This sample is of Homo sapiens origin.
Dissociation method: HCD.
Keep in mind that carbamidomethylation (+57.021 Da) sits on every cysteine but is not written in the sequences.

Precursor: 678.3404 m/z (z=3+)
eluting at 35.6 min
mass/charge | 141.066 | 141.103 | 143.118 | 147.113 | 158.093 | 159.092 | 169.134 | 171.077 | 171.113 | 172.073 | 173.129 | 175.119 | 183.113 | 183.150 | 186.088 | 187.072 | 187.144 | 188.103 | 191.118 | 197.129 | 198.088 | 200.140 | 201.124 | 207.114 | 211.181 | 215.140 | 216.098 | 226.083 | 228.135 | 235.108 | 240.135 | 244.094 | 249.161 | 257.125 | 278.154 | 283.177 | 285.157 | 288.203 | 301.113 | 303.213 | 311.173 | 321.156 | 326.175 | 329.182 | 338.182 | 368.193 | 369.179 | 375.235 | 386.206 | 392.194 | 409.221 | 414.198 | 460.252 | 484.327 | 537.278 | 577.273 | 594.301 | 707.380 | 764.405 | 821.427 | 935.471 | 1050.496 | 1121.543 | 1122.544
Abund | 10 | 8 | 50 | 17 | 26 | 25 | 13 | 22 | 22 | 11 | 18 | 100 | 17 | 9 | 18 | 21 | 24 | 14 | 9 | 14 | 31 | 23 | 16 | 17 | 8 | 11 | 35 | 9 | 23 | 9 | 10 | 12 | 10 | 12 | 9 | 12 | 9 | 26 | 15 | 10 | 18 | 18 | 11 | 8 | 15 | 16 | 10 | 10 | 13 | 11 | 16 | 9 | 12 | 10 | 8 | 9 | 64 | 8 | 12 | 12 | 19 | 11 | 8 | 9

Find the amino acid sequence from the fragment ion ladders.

The precursor ion (m/z 678.3404, charge 3+) has a neutral mass of 2031.999 Da.

y series, read from the C-terminus, starting from water plus a proton (19.018):
y1 175.119: +156.101 = R
y2 338.182: +163.063 = Y
y3 409.221: +71.039 = A
y4 537.278: +128.057 = Q
y5 594.301: +57.023 = G
y6 707.380: +113.079 = L/I
y7 764.405: +57.025 = G
y8 821.427: +57.022 = G
y9 935.471: +114.044 = N
y10 1050.496: +115.025 = D
y11 1121.543: +71.047 = A
From: last y ion; to: whole peptide (MH+); difference: 911.46 = a gap, left open

Reading the b ions from the N-terminus, with a proton (1.007) as the start:
b2 171.113: +170.106 = maybe A + V, or G + L/I; order not shown
b3 285.157: +114.044 = N
b4 386.206: +101.049 = T

Joining the ladders at b 386.206 and y 1121.543: 526.26 = a gap, left open

Putting the steps together: [170.106]NT[526.26]ADNGGLGQAYR. This is not a full sequence. Read L as L or I.

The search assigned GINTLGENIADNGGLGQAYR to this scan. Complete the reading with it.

Gap 170.106 -> GI (170.106)
Gap 526.26 -> LGENI (526.275)
Peptide mass: 2031.997 Da (calculated).

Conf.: near certain
Ions assigned:
175.119,y_1
338.182,y_2
409.221,y_3
537.278,y_4
594.301,y_5
707.380,y_6
764.405,y_7
821.427,y_8
935.471,y_9
1050.496,y_10
1121.543,y_11
171.113,b_2
285.157,b_3
386.206,b_4
158.093,y_1-NH3
321.156,y_2-NH3
392.194,y_3-NH3
577.273,y_5-NH3
368.193,b_4-H2O
369.179,b_4-NH3
143.118,a_2
172.073,int NG
186.088,int GQ
187.072,int GE
187.144,int TL-CO
188.103,int NT-CO
197.129,int TL-H2O
198.088,int NT-H2O
200.140,int IN-CO
207.114,int AY-CO
215.140,int TL
216.098,int NT
226.083,int EN-H2O
228.135,int IN
235.108,int AY
244.094,int EN
257.125,int GQA
301.113,int GEN
311.173,int INT-H2O
329.182,int INT
414.198,int LGEN
1122.544,y_11 iso1